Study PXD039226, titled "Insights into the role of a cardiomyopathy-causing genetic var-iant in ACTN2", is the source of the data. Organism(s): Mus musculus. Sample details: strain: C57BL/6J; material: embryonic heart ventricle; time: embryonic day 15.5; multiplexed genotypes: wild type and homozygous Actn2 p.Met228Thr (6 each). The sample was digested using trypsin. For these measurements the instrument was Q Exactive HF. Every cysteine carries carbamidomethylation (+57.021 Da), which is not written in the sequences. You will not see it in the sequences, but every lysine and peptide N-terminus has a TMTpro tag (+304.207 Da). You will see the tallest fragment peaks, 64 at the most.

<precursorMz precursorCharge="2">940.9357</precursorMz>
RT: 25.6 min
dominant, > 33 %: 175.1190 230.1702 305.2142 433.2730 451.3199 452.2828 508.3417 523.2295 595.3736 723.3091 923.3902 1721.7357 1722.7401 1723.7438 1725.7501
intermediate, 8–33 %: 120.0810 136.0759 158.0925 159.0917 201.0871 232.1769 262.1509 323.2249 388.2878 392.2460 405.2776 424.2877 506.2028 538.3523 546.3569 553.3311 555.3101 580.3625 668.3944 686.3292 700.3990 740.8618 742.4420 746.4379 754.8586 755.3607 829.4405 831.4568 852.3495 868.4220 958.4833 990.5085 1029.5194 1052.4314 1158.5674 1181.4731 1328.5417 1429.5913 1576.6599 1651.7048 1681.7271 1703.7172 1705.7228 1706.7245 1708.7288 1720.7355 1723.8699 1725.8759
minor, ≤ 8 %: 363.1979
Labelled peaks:
m/z 120.08: imm F
m/z 158.09: y1-NH3
m/z 175.12: y1
m/z 262.15: y2
m/z 305.21: tag ion
m/z 363.20: y3
m/z 424.29: a1
m/z 452.28: b1
m/z 506.20: y4-NH3
m/z 523.23: y4
m/z 553.33: b2
m/z 700.40: b3
m/z 723.31: y6
m/z 829.44: b4
m/z 852.35: y7
m/z 923.39: y8
m/z 958.48: b5
m/z 1029.52: b6
m/z 1052.43: y9
m/z 1158.57: b7
m/z 1181.47: y10
m/z 1328.54: y11
m/z 1429.59: y12
Peptide call: FTFEEAEAECTSR
Assignment confidence: 99%
PTMs: only the fixed ones; Chemical formula: C74[13C]7H122N18[15N]2O29S; Error: -0.8 ppm; Intensity explained: 36%; Precursor neutral mass: 1879.857 Da; Order not fixed by the main ion series: A8-E9